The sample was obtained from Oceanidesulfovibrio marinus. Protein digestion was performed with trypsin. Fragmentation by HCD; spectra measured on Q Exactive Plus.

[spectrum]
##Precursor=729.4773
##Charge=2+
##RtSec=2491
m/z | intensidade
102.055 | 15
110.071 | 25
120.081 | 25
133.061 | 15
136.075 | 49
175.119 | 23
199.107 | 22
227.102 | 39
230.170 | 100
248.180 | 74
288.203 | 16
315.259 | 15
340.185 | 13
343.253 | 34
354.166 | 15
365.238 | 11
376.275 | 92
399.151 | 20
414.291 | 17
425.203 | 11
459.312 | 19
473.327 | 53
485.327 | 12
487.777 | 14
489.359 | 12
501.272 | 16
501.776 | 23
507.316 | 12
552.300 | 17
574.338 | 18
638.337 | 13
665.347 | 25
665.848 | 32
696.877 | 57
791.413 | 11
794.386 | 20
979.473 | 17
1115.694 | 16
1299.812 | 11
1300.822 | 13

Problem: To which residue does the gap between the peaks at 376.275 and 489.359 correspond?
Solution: The gap equals 113.084 and corresponds to leucine or isoleucine (L/I), which has a residue mass of 113.084.

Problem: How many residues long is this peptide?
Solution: It has 10 residues.

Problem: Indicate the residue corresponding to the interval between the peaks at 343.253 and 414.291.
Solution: Observed 71.038, residue mass 71.037, matched to alanine (A).

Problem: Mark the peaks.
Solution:
| m/z | ion |
|---|---|
| 230.170 | tag ion |
| 315.259 | a1 |
| 343.253 | b1 |
| 376.275 | y1 |
| 414.291 | b2 |
| 485.327 | b3 |
| 489.359 | y2 |
| 1115.694 | y9 |

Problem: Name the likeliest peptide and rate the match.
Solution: [+229.1629]-IAAQATLALK[+229.1629]
Conf.: 0.99

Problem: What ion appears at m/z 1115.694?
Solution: What appears at m/z 1115.694 is y9, namely the last 9 residues (AAQATLALK), charge 1+.

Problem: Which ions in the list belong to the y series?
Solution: y1, y2 and y9.

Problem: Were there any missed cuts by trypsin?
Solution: Count: 0.